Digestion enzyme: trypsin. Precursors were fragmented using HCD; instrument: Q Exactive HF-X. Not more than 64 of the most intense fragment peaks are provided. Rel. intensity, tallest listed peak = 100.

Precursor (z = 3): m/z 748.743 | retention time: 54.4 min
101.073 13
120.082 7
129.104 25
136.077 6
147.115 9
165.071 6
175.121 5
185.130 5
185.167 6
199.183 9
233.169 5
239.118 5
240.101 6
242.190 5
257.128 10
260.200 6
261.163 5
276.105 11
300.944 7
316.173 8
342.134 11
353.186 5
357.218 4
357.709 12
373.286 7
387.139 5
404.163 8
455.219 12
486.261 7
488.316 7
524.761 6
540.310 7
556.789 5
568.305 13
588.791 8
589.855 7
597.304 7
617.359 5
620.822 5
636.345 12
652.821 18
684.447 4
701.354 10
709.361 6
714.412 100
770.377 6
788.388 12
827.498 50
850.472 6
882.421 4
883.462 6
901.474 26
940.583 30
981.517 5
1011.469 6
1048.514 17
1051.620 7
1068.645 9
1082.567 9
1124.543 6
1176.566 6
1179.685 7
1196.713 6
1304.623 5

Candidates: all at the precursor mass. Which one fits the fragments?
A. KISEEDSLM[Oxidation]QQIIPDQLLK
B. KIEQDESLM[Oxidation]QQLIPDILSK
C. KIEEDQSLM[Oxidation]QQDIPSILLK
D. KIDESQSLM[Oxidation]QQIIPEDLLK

Answer: D

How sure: 99%
Peak identities: 714.41 -> y6, 827.50 -> y7, 940.58 -> y8, 901.47 -> b8, 129.10 -> y1-H2O, 652.82 -> b11 2+, 1048.51 -> b9, 568.31 -> PEDLL internal, 101.07 -> Imm-Q, 357.71 -> y6 2+, 455.22 -> IPED internal, 788.39 -> b7, 276.11 -> M[Oxidation]Q internal, 342.13 -> PED internal, 701.35 -> b6, 257.13 -> QQ internal, 147.12 -> y1, 1068.65 -> y9, 588.79 -> b10 2+, 404.16 -> M[Oxidation]QQ internal, 1051.62 -> y9-NH3, 589.86 -> y10-H2O 2+, 373.29 -> y3, 1179.69 -> y10-NH3, 488.32 -> y4, 486.26 -> b4, 709.36 -> b12 2+, 770.38 -> b7-H2O, 1176.57 -> b10, 883.46 -> b8-H2O, 1196.71 -> y10, 524.76 -> b9 2+, 260.20 -> y2, 1304.62 -> b11, 617.36 -> y5, 242.19 -> b2, 357.22 -> b3